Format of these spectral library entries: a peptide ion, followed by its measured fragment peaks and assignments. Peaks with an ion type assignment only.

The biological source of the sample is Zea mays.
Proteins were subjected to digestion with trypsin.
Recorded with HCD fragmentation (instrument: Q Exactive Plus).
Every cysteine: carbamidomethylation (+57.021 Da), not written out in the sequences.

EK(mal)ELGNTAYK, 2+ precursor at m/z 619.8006
102.056 33 a1
129.103 100 y1-H2O
130.087 24 y1-NH3
136.076 72 imm Y
147.113 56 y1
282.146 99 internal ELG-H2O
300.157 26 internal ELG
310.178 44 y2
326.136 46 b2-H2O
344.157 15 internal GNTA
381.213 20 y3
455.177 24 b3-H2O
482.259 18 y4
596.307 13 y5
653.328 89 y6
766.414 53 y7
877.440 27 y8-H2O
895.452 65 y8
Certainty: near certain

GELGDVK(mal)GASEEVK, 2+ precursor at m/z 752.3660
102.056 8 imm E
129.103 27 y1-H2O
130.087 9 y1-NH3
147.113 21 y1
159.077 21 a2
187.072 44 b2
246.182 16 y2
272.125 6 internal GDV
286.141 33 internal LGD
300.156 10 b3
357.219 12 y3-H2O
385.209 7 internal LGDV
454.195 8 b5-H2O
472.208 6 b5
504.269 10 y4
571.276 8 b6
591.301 23 y5
662.339 14 y6
719.360 100 y7
Certainty: near certain